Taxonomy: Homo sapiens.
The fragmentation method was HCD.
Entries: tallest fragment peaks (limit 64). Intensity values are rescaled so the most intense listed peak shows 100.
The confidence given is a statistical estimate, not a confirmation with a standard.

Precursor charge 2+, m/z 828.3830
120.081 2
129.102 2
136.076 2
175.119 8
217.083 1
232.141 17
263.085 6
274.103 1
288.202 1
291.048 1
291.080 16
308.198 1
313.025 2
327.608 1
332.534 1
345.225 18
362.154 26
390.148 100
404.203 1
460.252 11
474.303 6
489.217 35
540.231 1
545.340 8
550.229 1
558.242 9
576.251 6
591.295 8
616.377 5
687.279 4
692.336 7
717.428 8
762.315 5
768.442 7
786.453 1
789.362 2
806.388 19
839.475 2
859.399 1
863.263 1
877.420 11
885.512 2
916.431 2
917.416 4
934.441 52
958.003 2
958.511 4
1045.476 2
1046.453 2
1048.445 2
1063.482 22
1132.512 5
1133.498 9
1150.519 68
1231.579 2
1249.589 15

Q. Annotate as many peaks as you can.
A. y1 = 175.119; y2 = 232.141; y3 = 345.225; y4 = 460.252; y5 = 591.295; y6 = 692.336; y7 = 806.388; y8 = 877.420; y9 = 934.441; y10 = 1063.482; y11 = 1150.519; y12 = 1249.589; y7-NH3 = 789.362; y8-H2O = 859.399; y9-H2O = 916.431; y9-NH3 = 917.416; y10-H2O = 1045.476; y10-NH3 = 1046.453; y11-H2O = 1132.512; y11-NH3 = 1133.498; y12-H2O = 1231.579; b10-NH3 = 1048.445; internal SE = 217.083; internal SEG = 274.103; F immonium = 120.081

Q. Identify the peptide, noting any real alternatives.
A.
* C(+57.02)FVVSEGANTMDIGR | very high

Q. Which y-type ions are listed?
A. y1, y2, y3, y4, y5, y6, y7, y8, y9, y10, y11 and y12.